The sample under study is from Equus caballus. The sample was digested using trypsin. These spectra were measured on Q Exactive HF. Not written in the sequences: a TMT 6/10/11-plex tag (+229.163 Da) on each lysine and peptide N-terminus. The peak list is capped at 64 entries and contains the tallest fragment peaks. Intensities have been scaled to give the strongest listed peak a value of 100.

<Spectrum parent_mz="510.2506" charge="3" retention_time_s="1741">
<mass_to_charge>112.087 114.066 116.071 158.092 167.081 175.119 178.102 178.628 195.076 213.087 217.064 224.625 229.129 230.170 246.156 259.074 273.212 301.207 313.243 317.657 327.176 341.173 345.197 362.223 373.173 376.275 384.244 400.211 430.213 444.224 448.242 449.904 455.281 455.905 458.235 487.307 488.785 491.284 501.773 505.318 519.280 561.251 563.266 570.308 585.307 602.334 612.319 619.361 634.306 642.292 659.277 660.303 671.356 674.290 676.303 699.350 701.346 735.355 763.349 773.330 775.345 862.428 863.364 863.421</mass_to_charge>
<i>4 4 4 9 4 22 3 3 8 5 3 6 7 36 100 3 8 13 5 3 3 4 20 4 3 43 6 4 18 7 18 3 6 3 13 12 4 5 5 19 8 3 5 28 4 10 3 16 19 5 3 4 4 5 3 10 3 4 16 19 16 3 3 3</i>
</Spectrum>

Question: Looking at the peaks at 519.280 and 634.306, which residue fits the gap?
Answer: Taking the difference yields 115.026, in agreement with aspartate (D), residue mass 115.027.

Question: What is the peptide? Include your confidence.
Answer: AM(ox)ADEM(ox)NEK
Confidence: 0.99

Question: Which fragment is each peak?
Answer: 230.17 (intact tag); 273.21 (a1); 301.21 (b1); 376.28 (y1); 384.24 (b2-CH4SO); 448.24 (b2); 455.28 (b3-CH4SO); 487.31 (y2-H2O); 491.28 (a3); 505.32 (y2); 519.28 (b3); 570.31 (b4-CH4SO); 602.33 (y3-NH3); 619.36 (y3); 634.31 (b4); 699.35 (b5-CH4SO); 735.36 (a5); 763.35 (b5)

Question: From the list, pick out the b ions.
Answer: b1, b2, b3, b4 and b5.

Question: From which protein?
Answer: Caveolin-1 (CAV1, Q2QLB0), residues 31 to 39.